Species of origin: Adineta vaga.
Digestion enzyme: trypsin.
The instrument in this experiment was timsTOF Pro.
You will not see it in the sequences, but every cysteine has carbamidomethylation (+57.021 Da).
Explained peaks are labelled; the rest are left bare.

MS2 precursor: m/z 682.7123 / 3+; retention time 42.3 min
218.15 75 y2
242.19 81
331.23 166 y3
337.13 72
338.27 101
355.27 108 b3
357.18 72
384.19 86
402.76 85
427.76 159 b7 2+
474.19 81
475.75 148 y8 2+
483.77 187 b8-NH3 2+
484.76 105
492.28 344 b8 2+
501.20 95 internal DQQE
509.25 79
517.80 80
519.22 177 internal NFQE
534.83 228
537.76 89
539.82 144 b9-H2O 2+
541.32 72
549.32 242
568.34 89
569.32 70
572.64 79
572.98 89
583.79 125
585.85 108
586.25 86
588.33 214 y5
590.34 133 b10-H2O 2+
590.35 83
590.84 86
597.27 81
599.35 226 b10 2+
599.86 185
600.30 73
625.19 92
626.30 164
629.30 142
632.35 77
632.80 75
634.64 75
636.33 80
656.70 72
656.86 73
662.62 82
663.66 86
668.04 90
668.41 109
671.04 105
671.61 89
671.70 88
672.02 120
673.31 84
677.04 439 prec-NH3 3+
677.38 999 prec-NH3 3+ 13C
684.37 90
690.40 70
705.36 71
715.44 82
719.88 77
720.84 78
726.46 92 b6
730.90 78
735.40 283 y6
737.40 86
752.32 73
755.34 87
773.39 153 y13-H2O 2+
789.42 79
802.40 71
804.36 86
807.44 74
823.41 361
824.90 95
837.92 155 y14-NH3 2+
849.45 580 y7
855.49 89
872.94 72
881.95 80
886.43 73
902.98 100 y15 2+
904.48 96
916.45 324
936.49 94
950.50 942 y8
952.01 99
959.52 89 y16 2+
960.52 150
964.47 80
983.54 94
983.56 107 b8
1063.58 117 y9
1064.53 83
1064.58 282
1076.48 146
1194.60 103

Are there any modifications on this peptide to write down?
No modification to report.

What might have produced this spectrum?
  KIIKDQQEITNFQELAK, probability 0.99

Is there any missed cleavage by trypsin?
2 in total, after K1 and K4.

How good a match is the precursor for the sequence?
From the calculated m/z, 682.7125, an error of -0.3 ppm follows.

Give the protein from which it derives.
Apoptosis-inducing factor 1, mitochondrial (EDS130_LOCUS21707, A0A814RGP6, Adineta ricciae), residues 661 to 677 (other genes whose proteins hold it: 2).